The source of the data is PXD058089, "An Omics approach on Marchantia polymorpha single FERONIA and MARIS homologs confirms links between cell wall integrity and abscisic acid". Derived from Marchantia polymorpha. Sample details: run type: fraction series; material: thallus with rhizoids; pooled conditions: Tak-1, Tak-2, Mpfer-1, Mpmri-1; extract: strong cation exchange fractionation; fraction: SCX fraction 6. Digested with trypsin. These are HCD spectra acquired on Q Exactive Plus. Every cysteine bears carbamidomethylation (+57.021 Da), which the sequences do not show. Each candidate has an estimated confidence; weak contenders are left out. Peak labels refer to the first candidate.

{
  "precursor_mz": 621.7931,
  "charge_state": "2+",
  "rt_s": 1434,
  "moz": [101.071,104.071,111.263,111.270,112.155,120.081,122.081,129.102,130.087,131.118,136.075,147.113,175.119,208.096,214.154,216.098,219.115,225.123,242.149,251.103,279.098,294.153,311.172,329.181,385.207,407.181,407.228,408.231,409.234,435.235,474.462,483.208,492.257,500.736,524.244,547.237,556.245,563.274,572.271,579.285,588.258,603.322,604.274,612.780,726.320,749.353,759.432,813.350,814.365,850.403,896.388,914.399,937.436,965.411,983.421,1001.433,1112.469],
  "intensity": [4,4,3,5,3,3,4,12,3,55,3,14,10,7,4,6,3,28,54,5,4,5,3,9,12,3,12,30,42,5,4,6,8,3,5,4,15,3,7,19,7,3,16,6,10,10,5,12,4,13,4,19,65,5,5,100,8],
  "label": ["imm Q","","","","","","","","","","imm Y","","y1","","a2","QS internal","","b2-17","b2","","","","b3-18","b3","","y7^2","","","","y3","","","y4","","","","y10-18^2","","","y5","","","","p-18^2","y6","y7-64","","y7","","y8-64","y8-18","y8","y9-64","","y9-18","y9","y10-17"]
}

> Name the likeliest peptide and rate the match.
LQSTSM[Oxidation]SGPYR
How sure: 99%

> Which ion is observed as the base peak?
That's y9 at m/z 1001.433, in other words the last 9 residues (STSMSGPYR), charge 1+.